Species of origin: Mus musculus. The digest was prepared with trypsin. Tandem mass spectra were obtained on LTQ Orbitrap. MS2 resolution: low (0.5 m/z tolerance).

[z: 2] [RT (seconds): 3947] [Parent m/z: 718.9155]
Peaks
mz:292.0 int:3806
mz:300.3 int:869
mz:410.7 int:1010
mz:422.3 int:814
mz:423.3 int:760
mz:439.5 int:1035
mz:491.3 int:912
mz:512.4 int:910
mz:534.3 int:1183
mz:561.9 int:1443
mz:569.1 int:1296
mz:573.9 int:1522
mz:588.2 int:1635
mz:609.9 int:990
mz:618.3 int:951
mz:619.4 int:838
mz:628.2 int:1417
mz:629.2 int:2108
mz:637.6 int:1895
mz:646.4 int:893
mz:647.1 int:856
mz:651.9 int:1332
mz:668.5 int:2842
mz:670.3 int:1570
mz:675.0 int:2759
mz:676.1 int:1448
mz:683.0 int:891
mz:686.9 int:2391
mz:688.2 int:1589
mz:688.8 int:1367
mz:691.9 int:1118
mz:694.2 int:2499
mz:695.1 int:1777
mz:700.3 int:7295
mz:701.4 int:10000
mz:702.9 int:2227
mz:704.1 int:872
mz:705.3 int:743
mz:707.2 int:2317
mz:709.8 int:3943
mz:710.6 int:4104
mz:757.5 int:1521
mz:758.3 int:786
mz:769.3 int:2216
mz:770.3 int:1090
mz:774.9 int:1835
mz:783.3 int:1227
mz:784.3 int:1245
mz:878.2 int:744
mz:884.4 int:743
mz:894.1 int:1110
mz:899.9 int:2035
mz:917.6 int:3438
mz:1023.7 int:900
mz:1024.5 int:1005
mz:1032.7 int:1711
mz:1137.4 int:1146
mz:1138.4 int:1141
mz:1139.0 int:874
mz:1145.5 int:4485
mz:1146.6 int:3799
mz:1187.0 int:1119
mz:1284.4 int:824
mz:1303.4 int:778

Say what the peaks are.
y2 +FK[+6.0201] = 300.3, y4 +VL = 512.4, y6 +GV = 668.5, y7 +D = 783.3, y8 +K[+6.0201] = 917.6, y9 +D = 1032.7, y10 +L = 1145.5, y11++ +Q = 637.6, b2 +YQ = 292.0, b6 = 769.3, b9 +GVV = 1024.5, b10 +L = 1137.4, precursor-H2O++ = 709.8, b6 iso1 = 770.3, y10 iso1 = 1146.6

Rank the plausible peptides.
1. YQLDK[+6.0201]DGVVLFK[+6.0201] - 0.99

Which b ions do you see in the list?
b2, b6, b9 and b10.

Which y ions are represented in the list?
y2, y4, y6, y7, y8, y9, y10 and y11.